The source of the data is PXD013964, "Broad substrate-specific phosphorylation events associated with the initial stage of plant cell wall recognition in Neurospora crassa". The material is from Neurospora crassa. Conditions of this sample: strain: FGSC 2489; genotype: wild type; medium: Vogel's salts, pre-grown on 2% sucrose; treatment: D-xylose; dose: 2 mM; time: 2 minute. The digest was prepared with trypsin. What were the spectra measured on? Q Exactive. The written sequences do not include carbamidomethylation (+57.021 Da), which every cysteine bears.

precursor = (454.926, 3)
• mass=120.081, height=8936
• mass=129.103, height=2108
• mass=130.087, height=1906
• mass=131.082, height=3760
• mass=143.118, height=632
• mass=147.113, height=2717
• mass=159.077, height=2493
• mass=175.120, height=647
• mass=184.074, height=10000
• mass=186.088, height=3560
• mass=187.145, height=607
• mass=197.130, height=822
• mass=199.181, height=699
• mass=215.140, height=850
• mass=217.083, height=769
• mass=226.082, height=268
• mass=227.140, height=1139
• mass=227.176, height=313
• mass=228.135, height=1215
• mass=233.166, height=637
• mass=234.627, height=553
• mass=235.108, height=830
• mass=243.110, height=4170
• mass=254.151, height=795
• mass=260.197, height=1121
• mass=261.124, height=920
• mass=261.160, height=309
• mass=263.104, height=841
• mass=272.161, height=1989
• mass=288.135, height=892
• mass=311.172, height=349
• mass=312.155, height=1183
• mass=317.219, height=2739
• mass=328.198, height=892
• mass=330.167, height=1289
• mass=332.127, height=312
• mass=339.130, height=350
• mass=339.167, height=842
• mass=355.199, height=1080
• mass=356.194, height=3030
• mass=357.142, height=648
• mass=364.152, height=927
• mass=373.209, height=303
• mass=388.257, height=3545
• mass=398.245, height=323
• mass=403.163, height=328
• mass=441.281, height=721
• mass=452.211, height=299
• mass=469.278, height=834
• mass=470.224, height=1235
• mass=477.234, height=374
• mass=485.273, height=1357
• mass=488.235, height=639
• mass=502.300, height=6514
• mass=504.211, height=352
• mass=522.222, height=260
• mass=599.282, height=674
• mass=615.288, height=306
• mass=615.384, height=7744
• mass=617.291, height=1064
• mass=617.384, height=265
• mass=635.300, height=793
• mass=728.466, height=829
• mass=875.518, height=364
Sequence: SALTDFLINAGIK, confident
Formula: C62H103N15O19 | Calculated mass: 1361.7555 Da | Share of listed intensity explained: 77% | Bonds covered: 11 of 12 | Taxon: Neurospora crassa | Residues whose order the peaks leave open: S1-A2
Explained peaks:
imm F	120.081
y1-H2O	129.103
y1-NH3	130.087
a2	131.082
y1	147.113
b2	159.077
NA internal	186.088
LT-CO internal	187.145
LT-H2O internal	197.130
LI-CO internal	199.181
LT internal	215.140
TD internal	217.083
LI internal	227.176
IN internal	228.135
FL-CO internal	233.166
DF-CO internal	235.108
NAG internal	243.110
b3-H2O	254.151
y2	260.197
FL internal	261.160
DF internal	263.104
b3	272.161
LTD-H2O internal	312.155
y3	317.219
LTD internal	330.167
b4-H2O	355.199
INAG internal	356.194
TDF internal	364.152
b4	373.209
y4	388.257
b5-H2O	470.224
LTDF internal	477.234
y5-NH3	485.273
b5	488.235
y5	502.300
y6	615.384
b6-H2O	617.291
b6	635.300
y7	728.466